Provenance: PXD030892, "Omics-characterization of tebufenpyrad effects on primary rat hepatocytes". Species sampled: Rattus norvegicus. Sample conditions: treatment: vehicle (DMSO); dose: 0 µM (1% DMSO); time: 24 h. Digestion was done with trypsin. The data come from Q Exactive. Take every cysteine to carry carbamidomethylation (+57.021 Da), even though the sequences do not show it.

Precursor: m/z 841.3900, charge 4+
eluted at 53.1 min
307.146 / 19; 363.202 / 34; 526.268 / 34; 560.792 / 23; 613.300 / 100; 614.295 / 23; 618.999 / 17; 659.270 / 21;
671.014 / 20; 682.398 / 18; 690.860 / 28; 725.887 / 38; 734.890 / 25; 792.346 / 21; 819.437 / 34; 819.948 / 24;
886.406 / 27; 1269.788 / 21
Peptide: EVLKAEQGHQLFSLGFQDSSDCCLSYTSR
How sure: 0.90
Modified residues: only the fixed ones | Chemical formula: C143H220N40O50S2 | Theoretical neutral mass: 3361.5343 Da | Precursor error: -1.0 ppm | Protein: C-C motif chemokine ligand 9 (Ccl9, Q5FVN3)
Peak annotations: 307.15 -> y5^2+ | 363.20 -> y3 | 526.27 -> y4 | 560.79 -> b10^2+ | 613.30 -> y5 | 659.27 -> y11-18^2+ | 690.86 -> b12^2+ | 819.44 -> b15^2+ | 886.41 -> y7